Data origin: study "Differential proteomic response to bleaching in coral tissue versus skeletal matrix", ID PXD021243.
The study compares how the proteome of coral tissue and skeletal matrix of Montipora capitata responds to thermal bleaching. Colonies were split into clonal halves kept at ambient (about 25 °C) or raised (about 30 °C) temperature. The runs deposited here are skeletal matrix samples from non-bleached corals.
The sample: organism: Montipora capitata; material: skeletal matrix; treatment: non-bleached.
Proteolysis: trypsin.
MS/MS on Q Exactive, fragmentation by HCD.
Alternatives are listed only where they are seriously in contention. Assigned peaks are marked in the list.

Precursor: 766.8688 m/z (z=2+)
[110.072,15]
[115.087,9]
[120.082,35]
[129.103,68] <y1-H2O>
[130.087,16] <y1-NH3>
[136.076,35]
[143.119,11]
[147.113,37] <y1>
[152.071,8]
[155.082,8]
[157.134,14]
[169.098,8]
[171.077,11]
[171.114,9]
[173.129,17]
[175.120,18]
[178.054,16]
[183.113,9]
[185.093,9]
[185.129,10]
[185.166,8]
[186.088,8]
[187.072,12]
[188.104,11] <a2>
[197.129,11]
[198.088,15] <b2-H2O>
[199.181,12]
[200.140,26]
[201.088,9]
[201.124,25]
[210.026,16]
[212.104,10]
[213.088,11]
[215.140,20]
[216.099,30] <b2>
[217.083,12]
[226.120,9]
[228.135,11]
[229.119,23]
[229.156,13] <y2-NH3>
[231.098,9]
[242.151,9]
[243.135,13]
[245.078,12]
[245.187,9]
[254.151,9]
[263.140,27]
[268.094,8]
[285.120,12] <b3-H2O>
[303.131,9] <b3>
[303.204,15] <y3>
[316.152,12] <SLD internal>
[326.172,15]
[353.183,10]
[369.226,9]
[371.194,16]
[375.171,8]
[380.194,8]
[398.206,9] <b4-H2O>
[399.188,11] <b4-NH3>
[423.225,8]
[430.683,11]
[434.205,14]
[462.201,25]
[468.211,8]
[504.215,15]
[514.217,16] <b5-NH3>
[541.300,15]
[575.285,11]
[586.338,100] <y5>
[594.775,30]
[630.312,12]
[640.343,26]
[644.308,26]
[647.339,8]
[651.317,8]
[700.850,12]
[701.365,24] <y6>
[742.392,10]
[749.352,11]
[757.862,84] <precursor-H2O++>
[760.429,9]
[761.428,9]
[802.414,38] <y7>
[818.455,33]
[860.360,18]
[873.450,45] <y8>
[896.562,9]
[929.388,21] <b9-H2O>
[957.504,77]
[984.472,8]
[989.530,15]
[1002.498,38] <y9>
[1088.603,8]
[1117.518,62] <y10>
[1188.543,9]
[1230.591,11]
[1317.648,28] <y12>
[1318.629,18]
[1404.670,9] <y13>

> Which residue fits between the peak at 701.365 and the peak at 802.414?
The difference is 101.049, which corresponds to threonine (T), residue mass 101.048.

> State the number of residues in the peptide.
14 residues long.

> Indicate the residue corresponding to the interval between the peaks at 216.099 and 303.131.
Gap of 87.032 observed, consistent with residue mass 87.032 for serine (S).

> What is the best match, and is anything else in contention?
QSSLDEATDPWGVK (99%)

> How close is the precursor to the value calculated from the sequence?
The m/z calculates to 766.8650, so the error is +5.0 ppm.

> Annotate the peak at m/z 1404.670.
The peak at m/z 1404.670 belongs to y13, i.e. the last 13 residues (SSLDEATDPWGVK), charge 1+.